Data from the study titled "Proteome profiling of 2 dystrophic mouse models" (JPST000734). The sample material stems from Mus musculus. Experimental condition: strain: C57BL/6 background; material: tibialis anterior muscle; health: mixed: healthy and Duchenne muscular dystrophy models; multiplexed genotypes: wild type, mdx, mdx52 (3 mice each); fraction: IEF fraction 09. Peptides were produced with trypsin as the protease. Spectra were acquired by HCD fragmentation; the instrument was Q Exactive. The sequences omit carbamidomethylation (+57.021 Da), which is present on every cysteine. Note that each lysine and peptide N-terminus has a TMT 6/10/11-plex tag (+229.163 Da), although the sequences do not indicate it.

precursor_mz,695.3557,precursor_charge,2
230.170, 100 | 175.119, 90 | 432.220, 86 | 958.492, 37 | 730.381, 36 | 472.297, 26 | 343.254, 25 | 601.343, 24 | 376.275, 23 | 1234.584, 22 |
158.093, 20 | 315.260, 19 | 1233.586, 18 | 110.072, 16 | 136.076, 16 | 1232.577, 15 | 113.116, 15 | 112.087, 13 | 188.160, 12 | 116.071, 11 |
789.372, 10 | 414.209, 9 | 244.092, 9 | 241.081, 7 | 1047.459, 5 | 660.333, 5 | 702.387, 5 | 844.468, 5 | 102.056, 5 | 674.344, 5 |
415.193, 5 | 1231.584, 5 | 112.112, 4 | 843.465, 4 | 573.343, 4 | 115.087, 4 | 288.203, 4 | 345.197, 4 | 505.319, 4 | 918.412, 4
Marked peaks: 175.119 (y1 +R), 432.220 (y3 +QE), 660.333 (y5 +LD), 789.372 (y6 +E), 918.412 (y7 +E), 1047.459 (y8 +E), 343.254 (b1 +L), 472.297 (b2 +E), 601.343 (b3 +E), 730.381 (b4 +E), 843.465 (b5 +L), 958.492 (b6 +D), 158.093 (y1-NH3), 414.209 (y3-H2O), 415.193 (y3-NH3), 315.260 (a1), 573.343 (a3), 702.387 (a4), 244.092 (int(DQ)), 102.056 (immonium E), 112.087 (immonium R-NH3), 230.170 (whole tag)
First choice: LEEELDQER (0.99)
Mods: only the fixed ones; Molecular formula: C55[13C]4H97N14[15N]O23; Calculated mass: 1388.6986 Da; Precursor mass error: -1.3 ppm; Bond coverage: 7 of 8; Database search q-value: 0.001; Source protein: Rho GTPase-activating protein 22 (Arhgap22, Q8BL80)